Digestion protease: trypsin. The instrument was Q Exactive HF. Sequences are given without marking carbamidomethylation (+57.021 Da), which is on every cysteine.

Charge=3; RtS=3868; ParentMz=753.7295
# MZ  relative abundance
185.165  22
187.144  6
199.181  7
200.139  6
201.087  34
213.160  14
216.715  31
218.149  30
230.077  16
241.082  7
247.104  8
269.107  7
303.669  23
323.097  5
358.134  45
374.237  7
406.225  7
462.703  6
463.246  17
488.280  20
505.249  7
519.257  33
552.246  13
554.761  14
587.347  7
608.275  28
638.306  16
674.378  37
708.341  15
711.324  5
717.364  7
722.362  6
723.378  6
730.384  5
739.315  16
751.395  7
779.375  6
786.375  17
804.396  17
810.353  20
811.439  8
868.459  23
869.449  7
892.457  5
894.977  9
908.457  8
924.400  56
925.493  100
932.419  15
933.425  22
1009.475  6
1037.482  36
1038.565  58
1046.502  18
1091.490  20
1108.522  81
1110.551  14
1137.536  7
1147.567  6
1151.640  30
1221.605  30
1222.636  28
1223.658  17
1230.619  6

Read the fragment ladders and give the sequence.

The precursor has m/z 753.7295 and charge 3+, which gives a neutral mass of 2258.167 Da.

y series, C-terminal end first, starting from the mass of water plus a proton (19.018):
y2 218.149: +199.131 = a gap consistent with A + K
y? 374.237: +156.088 = a gap consistent with R, or G + V
y? 488.280: +114.043 = N
y? 587.347: +99.067 = V
y? 674.378: +87.031 = S
y? 811.439: +137.061 = H
y? 868.459: +57.020 = G
y? 925.493: +57.034 = G
y? 1038.565: +113.072 = L/I
y? 1151.640: +113.075 = L/I
From the last y ion to the whole peptide (MH+): 1107.53 = unidentified residues

b series | from N-terminus | start H+ (1.007):
b2 230.077: +229.070 = a gap consistent with D + N
b3 358.134: +128.057 = Q
b5 608.275: +250.141 = a gap consistent with H + L/I
b6 739.315: +131.040 = M
b7 810.353: +71.038 = A
b8 924.400: +114.047 = N
b9 1037.482: +113.082 = L/I
b10 1108.522: +71.040 = A
b11 1221.605: +113.083 = L/I

That gives [229.070 Da]Q[250.141 Da]MANLALLGGHSVN[156.088 Da][199.131 Da]; these steps do not settle the rest. Mass does not tell L from I, so L stands for either.

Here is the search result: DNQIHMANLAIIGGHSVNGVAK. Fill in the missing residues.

229.070 = DN (calculated 229.070)
250.141 = IH (calculated 250.143)
156.088 = GV (calculated 156.090)
199.131 = AK (calculated 199.132)
Peptide mass: 2258.159 Da (calculated).

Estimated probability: 0.99
Labelled peaks: 925.493: y10, 1108.522: b10, 1038.565: y11, 924.400: b8, 358.134: b3, 674.378: y7, 1037.482: b9, 218.149: y2, 1221.605: b11, 1151.640: y12, 608.275: b5, 868.459: y9, 488.280: y5, 810.353: b7, 1091.490: b10-NH3, 463.246: y10²⁺, 230.077: b2, 739.315: b6, 554.761: b10²⁺, 894.977: y18²⁺, 908.457: y10-NH3, 811.439: y8, 374.237: y4, 587.347: y6, 406.225: y8²⁺, 269.107: int HM, 200.139: y2-H2O, 462.703: b8²⁺, 711.324: a6